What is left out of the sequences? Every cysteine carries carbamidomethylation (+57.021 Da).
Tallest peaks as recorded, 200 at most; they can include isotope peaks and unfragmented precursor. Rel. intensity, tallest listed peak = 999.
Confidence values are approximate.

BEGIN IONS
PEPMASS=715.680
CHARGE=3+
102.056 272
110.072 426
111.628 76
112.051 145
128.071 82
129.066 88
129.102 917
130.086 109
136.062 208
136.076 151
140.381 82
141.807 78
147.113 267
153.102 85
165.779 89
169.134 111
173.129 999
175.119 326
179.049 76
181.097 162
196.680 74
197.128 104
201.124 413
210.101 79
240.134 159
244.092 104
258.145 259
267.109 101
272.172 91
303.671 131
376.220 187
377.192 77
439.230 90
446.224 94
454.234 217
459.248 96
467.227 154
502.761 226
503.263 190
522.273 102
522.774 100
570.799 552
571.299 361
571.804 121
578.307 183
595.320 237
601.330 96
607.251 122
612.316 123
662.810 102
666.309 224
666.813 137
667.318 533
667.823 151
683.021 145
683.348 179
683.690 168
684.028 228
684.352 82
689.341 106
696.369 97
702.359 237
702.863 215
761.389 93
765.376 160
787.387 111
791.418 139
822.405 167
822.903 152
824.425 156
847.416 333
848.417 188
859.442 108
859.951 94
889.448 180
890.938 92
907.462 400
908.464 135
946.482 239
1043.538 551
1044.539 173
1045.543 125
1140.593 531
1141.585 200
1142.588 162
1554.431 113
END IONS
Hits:
- SLEHKTQT(ph)PPVEENVTQK [firm, 99%]
Modifications: phosphorylation on T8
Elemental formula: C88H146N25O35P
Calculated mass: 2144.0151 Da
Intensity explained: 67%
Cleavages seen: 11 of 17
Protein: tRNA N(3)-cytidine methyltransferase METTL2B (METTL2B, Q6P1Q9)
Organism: Homo sapiens
Order taken from the database: S1-L2, E3-H4, E12-V15, T16-Q17
Marked peaks: a2 (173.13), y1-H2O (129.10), y10^2 (570.80), y9 (1043.54), y10 (1140.59), immonium H (110.07), b2 (201.12), b8-H3PO4 (907.46), y10^2 13C (571.30), y7 (847.42), immonium E (102.06), y1 (147.11), y2-NH3 (258.15), y8 (946.48), b5 (595.32), precursor-H3PO4^3 13C3 (684.03), b9-H3PO4^2 (502.76), int. PPVEEN (666.31), b8-H3PO4^2 (454.23), y10 13C (1141.59), b9-H3PO4^2 13C (503.26), y7 13C (848.42), y3 (376.22), precursor-H3PO4^3 13C (683.35), y9 13C (1044.54), precursor-H3PO4^3 13C2 (683.69), y10 13C2 (1142.59), b7 (824.43), b4 (467.23), precursor-H3PO4^3 (683.02), b8-H3PO4 13C (908.46), y9 13C2 (1045.54), y11-H3PO4^2 (612.32), y10^2 13C2 (571.80), int. PV-CO (169.13), y1-NH3 (130.09), y15-H3PO4^2 (859.44), int. PV (197.13), int. EN (244.09), y9^2 (522.27), int. EH (267.11), y9^2 13C (522.77), b6 (696.37), y15-H3PO4^2 13C (859.95), a4 (439.23)

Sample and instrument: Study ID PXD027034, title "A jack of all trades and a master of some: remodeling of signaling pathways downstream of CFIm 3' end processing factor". Sample organism: Homo sapiens. Conditions of this sample: material: cultured cells (cell line). Acquisition was done on Q Exactive HF.